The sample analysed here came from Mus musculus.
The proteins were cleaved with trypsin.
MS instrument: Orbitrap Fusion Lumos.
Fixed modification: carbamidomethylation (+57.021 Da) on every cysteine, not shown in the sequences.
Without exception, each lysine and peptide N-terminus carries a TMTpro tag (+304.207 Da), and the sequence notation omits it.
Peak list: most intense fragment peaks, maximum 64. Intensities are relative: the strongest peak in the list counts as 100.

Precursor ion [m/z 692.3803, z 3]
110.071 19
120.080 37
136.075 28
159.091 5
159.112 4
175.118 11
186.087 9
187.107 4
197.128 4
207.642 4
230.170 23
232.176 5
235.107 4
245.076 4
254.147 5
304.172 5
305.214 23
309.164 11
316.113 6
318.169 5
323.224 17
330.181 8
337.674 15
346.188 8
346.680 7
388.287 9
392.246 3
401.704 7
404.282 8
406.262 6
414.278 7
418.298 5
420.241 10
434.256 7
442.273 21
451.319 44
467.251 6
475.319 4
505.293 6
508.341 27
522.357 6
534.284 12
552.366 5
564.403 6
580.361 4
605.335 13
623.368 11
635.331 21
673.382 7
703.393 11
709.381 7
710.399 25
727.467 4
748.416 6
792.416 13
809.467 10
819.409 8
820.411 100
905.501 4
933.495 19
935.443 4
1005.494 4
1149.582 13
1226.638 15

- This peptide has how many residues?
  It contains 14 residues.

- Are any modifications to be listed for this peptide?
  Yes (deamidation on N12).

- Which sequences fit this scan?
  * DNTGQIFSVVSN[Deamidated]GK - near certain

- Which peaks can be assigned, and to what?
  120.080: immonium F | 159.112: internal SV-CO | 186.087: internal GQ | 187.107: internal SV | 235.107: internal FS | 305.214: tag ion | 392.246: a1 | 420.241: b1 | 451.319: y1 | 508.341: y2 | 534.284: b2 | 623.368: y3 | 635.331: b3 | 710.399: y4 | 792.416: a5 | 809.467: y5 | 820.411: b5 | 905.501: a6 | 933.495: b6 | 1149.582: b8-H2O

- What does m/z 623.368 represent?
  What appears at m/z 623.368 is y3, namely the last 3 residues (NGK), charge 1+.